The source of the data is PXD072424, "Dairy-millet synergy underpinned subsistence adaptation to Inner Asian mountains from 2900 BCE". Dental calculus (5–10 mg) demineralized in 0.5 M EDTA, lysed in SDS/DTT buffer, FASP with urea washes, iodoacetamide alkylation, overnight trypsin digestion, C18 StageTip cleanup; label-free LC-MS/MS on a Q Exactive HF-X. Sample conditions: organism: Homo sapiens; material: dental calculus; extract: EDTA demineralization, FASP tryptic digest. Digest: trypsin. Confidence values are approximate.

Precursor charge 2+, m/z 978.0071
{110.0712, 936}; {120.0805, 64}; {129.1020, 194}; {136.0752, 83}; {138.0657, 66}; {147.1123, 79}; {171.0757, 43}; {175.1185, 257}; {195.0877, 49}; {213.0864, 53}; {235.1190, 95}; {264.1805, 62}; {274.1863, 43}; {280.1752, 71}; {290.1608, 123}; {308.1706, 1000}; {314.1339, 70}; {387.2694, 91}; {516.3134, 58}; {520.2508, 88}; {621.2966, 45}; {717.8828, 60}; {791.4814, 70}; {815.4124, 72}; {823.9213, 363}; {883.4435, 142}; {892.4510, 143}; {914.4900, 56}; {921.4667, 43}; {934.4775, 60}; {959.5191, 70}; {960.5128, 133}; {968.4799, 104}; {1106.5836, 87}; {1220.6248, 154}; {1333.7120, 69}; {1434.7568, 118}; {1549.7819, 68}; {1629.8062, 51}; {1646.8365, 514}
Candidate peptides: {"LGHPDTLNQ(deam)GEFKELVR picked at isotope +1": "85%", "none of these": "15%"}
Chemical formula: C86H136N24O28
Calculated monoisotopic mass: 1952.9956 Da
Bonds covered: 12 of 16
Neutral mass: 1954.000 Da (M+1 peak)
Order taken from the database: L1-G2, Q9-E11, F12-K13
Annotated peaks: 110.0712 H immonium, 120.0805 F immonium, 175.1185 y1, 195.0877 internal GH, 213.0864 internal PD, 235.1190 internal HP, 274.1863 y2, 280.1752 a3, 290.1608 b3-H2O, 308.1706 b3, 314.1339 internal PDT, 387.2694 y3, 516.3134 y4, 520.2508 b5, 621.2966 b6, 717.8828 y12++, 791.4814 y6, 815.4124 y14-NH3++, 823.9213 y14++, 883.4435 y15-H2O++, 892.4510 y15++, 960.5128 y8-NH3, 1106.5836 y9, 1220.6248 y10, 1333.7120 y11, 1434.7568 y12, 1549.7819 y13, 1629.8062 y14-NH3, 1646.8365 y14